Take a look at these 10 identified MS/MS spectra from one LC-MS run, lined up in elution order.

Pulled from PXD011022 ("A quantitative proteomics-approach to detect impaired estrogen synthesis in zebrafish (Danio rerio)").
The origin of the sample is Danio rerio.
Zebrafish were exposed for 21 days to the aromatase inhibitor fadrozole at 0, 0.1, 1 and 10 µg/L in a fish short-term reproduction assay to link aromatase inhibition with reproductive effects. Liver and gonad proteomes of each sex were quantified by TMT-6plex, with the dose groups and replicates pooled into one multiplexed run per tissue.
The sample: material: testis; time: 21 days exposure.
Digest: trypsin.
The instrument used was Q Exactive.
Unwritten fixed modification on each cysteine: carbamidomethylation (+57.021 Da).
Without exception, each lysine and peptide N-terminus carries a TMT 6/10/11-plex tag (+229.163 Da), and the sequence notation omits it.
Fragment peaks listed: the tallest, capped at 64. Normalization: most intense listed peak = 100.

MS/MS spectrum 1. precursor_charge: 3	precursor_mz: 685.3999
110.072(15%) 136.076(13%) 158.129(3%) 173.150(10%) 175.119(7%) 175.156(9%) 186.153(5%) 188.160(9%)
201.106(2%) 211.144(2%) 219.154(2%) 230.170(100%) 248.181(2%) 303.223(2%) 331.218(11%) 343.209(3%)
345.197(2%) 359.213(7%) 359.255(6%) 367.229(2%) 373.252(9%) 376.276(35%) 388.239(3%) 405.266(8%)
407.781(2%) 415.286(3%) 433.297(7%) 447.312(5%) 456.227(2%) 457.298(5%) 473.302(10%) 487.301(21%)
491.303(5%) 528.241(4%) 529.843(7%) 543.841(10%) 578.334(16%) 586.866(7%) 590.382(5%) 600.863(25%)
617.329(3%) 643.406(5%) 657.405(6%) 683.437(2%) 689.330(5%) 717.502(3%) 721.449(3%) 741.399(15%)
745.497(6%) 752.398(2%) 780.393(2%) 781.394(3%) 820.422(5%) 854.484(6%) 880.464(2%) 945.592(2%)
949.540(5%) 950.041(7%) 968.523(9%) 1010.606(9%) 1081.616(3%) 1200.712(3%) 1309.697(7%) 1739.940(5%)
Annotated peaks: 376.28 (y1); 491.30 (y2); 578.33 (y3); 741.40 (y4); 854.48 (y5); 968.52 (y6); 1081.62 (y7); 1309.70 (y9); 331.22 (b1); 388.24 (b2); 745.50 (b3); 373.25 (b3^2+); 487.30 (b5^2+); 543.84 (b6^2+); 1200.71 (b7); 600.86 (b7^2+); 657.41 (b8^2+); 303.22 (a1); 717.50 (a3); 415.29 (GK internal); 456.23 (PMIN internal); 136.08 (imm(Y)); 230.17 (whole tag)
Peptide: TGKPMINLYSDK (prob. 99%)
Mass error: -3.5 ppm
Intensity explained: 60%
Cleavages seen: 10 of 11
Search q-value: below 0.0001
Source protein: TAF15 RNA polymerase II, TATA box-binding protein (TBP)-associated factor (taf15, A1A5X7)

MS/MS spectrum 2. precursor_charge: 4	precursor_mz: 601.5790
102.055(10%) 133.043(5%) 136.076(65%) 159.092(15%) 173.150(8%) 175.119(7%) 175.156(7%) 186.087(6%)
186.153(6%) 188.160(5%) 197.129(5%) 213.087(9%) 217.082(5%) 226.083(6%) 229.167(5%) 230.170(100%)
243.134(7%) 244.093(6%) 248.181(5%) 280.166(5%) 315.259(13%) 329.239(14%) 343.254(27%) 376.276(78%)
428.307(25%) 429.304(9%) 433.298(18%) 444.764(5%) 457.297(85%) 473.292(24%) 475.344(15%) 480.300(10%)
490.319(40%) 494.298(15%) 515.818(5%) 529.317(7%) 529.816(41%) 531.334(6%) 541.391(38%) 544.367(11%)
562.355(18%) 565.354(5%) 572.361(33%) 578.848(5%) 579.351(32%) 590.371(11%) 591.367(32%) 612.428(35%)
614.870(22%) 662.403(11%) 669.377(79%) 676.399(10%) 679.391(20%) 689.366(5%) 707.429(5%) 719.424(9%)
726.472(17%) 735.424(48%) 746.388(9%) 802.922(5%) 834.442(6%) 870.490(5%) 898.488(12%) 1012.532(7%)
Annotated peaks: 376.28 (y1); 562.36 (y2); 676.40 (y3); 343.25 (b1); 457.30 (b2); 669.38 (b4); 802.92 (y10-17^2+); 315.26 (a1); 429.30 (a2); 689.37 (TDKD internal); 102.06 (imm(E)); 159.09 (imm(W)); 230.17 (whole tag)
Peptide: LNPDIGTDKDAENWK (prob. 90%)
Mass error: -7.5 ppm
Intensity explained: 37%
Cleavages seen: 6 of 14
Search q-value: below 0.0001
Source protein: L-lactate dehydrogenase B-A chain (ldhba, Q9PVK4)

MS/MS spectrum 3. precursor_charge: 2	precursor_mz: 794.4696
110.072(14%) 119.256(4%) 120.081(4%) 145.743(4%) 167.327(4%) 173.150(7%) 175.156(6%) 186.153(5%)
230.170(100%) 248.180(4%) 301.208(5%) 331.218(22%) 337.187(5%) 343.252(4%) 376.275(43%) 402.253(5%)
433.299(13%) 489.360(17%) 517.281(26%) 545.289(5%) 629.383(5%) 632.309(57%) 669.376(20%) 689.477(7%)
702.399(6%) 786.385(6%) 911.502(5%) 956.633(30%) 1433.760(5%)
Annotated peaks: 376.28 (y1); 489.36 (y2); 689.48 (y4); 956.63 (y7); 331.22 (b1); 402.25 (b2); 517.28 (b3); 632.31 (b4); 786.39 (b6); 230.17 (whole tag)
Peptide: TADDPGLSLIK (prob. 99%)
Mass error: -2.4 ppm
Intensity explained: 72%
Cleavages seen: 8 of 10
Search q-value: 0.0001
Source protein: Dolichyl-diphosphooligosaccharide--protein glycosyltransferase 48 kDa subunit (ddost, Q6NYS8)

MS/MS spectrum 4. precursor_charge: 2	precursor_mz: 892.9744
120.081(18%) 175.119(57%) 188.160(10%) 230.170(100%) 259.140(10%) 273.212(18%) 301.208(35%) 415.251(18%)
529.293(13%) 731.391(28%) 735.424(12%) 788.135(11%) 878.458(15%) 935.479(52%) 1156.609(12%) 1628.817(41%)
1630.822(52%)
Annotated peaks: 175.12 (y1); 301.21 (b1); 415.25 (b2); 529.29 (b3); 731.39 (b5); 878.46 (b6); 935.48 (b7); 259.14 (y2-17); 273.21 (a1); 120.08 (imm(F)); 230.17 (whole tag)
Peptide: ANNTTFGLASGVFTR (prob. 99%)
Mass error: -4.3 ppm
Intensity explained: 73%
Cleavages seen: 7 of 14
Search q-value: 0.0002

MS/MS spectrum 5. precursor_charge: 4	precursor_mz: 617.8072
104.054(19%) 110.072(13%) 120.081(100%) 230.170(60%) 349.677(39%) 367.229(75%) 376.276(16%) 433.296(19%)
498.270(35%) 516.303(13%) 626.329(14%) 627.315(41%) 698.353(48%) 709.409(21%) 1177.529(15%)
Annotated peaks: 709.41 (y6); 367.23 (b1); 498.27 (b2); 627.32 (b3); 698.35 (b4); 349.68 (b4^2+); 104.05 (imm(M)); 110.07 (imm(H)); 120.08 (imm(F)); 230.17 (whole tag)
Peptide: HMEAFNDCNLNALVQHGLR (prob. 90%)
Mass error: -2.2 ppm
Intensity explained: 86%
Cleavages seen: 5 of 18
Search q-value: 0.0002
Source protein: Proteasome subunit alpha type (psma1, Q6DGX8)

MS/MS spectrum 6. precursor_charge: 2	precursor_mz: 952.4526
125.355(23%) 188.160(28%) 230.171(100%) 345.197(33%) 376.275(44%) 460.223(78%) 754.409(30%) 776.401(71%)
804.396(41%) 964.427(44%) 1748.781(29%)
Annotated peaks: 376.28 (y1); 754.41 (y4); 345.20 (b1); 460.22 (b2); 804.40 (b6); 964.43 (b7); 776.40 (a6); 230.17 (whole tag)
Peptide: DDSSGICWACFK (prob. 99%)
Mass error: -5.4 ppm
Intensity explained: 85%
Cleavages seen: 6 of 11
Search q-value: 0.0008
Source protein: Coactosin-like protein (cotl1, Q6PFT7)

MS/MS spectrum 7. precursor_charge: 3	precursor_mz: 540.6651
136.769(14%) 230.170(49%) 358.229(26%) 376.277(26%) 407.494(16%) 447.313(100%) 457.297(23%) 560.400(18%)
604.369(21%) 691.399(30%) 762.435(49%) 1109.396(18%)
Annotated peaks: 376.28 (y1); 447.31 (y2); 560.40 (y3); 358.23 (b1); 457.30 (b2); 604.37 (b3); 691.40 (b4); 762.44 (b5); 230.17 (whole tag)
Peptide: QVFSALGQIAK (prob. 99%)
Mass error: -4.8 ppm
Intensity explained: 88%
Cleavages seen: 8 of 10
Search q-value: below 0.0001
Source protein: Sperm-associated antigen 6 (spag6, Q6GMH8)

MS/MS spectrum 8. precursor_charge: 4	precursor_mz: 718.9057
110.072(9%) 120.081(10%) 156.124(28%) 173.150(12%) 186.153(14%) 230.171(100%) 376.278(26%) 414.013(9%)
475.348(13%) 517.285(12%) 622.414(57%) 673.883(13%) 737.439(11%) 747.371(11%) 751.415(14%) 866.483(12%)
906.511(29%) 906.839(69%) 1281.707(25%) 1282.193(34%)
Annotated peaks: 376.28 (y1); 475.35 (y2); 622.41 (y3); 737.44 (y4); 866.48 (y5); 517.29 (b3); 747.37 (b5); 673.88 (b8^2+); 751.42 (b10-17^2+); 120.08 (imm(F)); 230.17 (whole tag)
Peptide: SAETEKELATMKEDFVK (prob. 99%)
Mass error: -4.8 ppm
Intensity explained: 55%
Cleavages seen: 8 of 16
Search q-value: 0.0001

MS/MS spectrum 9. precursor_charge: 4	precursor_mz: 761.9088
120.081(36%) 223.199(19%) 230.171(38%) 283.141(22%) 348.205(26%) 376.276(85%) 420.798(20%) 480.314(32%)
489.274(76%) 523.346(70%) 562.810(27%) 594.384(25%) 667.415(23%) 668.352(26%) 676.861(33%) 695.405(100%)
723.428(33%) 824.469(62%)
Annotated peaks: 376.28 (y1); 523.35 (y2); 594.38 (y3); 723.43 (y4); 824.47 (y5); 480.31 (b2); 695.41 (b5); 348.21 (b5^2+); 489.27 (b8^2+); 562.81 (b9^2+); 676.86 (b11^2+); 668.35 (b11-17^2+); 667.42 (a5); 283.14 (PAN internal); 120.08 (imm(F)); 230.17 (whole tag)
Peptide: LHGGTPANFLDVGGGATAQQVTEAFK (prob. 90%)
Mass error: -2.4 ppm
Intensity explained: 95%
Cleavages seen: 10 of 25
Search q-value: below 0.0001
Source protein: Succinate--CoA ligase [ADP-forming] subunit beta, mitochondrial (sucla2, Q6PBI0)

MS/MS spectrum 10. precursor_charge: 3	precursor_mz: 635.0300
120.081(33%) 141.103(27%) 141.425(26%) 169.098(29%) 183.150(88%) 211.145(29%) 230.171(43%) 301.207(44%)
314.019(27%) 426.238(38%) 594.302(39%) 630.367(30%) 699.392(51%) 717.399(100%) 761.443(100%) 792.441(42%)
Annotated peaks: 594.30 (y5); 792.44 (y7); 301.21 (b1); 630.37 (b4); 717.40 (b5); 699.39 (b5-18); 141.10 (AP-28 internal); 169.10 (AP internal); 183.15 (PI-28 internal); 211.15 (PI internal); 120.08 (imm(F)); 230.17 (whole tag)
Peptide: ALESSIAPIVVFASNR (prob. 90%)
Mass error: -5.0 ppm
Intensity explained: 75%
Cleavages seen: 5 of 15
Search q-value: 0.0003
Source protein: RuvB-like 1 (ruvbl1, Q8AWW7)